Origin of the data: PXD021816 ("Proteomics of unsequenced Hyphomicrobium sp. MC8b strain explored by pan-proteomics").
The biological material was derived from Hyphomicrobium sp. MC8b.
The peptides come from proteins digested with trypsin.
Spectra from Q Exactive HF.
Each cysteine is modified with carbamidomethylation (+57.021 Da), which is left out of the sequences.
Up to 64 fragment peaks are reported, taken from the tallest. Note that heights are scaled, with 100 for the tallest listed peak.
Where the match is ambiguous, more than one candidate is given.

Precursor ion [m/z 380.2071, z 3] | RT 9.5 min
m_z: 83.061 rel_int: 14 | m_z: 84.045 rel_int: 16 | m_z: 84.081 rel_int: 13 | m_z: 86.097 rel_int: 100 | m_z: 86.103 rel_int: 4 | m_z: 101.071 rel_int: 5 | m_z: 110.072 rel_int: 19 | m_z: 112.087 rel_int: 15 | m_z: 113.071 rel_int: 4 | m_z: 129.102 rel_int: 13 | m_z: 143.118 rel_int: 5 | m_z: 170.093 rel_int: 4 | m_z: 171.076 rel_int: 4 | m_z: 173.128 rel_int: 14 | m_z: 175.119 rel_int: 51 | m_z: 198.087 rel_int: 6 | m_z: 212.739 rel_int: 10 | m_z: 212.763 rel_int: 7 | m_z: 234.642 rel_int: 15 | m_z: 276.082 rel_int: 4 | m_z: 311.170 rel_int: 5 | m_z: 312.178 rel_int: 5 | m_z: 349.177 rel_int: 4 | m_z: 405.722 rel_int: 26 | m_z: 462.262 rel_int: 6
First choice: QSILNDRHR
Confidence in the match: near certain, 99%
Other possibilities: -
Chemical formula: C46H79N19O15; Calculated mass: 1137.6003 Da; Intensity explained: 74%; Cleavages seen: 6 of 8; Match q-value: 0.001; Protein: Aminomethyltransferase (SAMN04488557_1892, A0A1I7NF10); Order not fixed by the main ion series: Q1-S2, N5-D6
What each peak is: 84.045 Q-NH3 immonium, 86.097 L/I immonium, 101.071 a1, 110.072 H immonium, 112.087 R-NH3 immonium, 175.119 y1, 198.087 b2-H2O, 234.642 y3^2+, 311.170 b3-H2O, 312.178 y2, 349.177 y5^2+, 405.722 y6^2+, 462.262 y7^2+